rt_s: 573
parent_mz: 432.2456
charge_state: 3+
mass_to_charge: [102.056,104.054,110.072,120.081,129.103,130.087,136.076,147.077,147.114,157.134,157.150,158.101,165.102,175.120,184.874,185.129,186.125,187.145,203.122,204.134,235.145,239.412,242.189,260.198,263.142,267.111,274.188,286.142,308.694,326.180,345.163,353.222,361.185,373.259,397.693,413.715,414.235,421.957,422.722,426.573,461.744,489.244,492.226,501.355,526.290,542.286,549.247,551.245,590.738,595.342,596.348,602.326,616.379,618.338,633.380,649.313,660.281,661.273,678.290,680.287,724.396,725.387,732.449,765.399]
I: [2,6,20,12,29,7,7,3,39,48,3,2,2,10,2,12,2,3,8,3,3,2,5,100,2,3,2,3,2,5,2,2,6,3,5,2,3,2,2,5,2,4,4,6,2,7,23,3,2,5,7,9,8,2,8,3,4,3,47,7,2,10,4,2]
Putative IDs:
#1 ARWQHDKVVR (prob. 90%)
Mods: none
Calculated mass: 1293.7054 Da
Error: +7.4 ppm
Matched intensity: 13%
Bond coverage: 7 of 9
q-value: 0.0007
Protein match: nitrate reductase (quinone) (DEACI_1355, A0A8S0WF62)
Organism: Acididesulfobacillus acetoxydans
Order taken from the database: A1-W3
Annotated peaks: imm(H) (110.072); y1 (175.120); y2 (274.188); y5++ (308.694); y3 (373.259); b6++ (397.693); b3 (414.235); p-NH3+++ (426.573); b7++ (461.744); y4 (501.355); b4 (542.286); y5 (616.379)
Apparently also in the isolation window: AIEGMGER (2+), giving b2 (185.129); y3 (361.185); y4 (492.226); y5 (549.247); y6 (678.290)

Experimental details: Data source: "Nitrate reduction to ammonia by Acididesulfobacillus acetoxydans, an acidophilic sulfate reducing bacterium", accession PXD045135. This one is from Acididesulfobacillus acetoxydans. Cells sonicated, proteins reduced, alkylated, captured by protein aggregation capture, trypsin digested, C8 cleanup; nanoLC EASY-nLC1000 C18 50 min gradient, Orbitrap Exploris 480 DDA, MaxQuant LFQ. Recorded for this sample: strain: DSM 29876; material: cells; medium: anoxic basal medium with glycerol and yeast extract; time: mid-exponential phase; treatment: nitrate as electron acceptor (20 mM nitrate). Digestion: trypsin. Fragmentation: HCD; instrument: Orbitrap Exploris 480.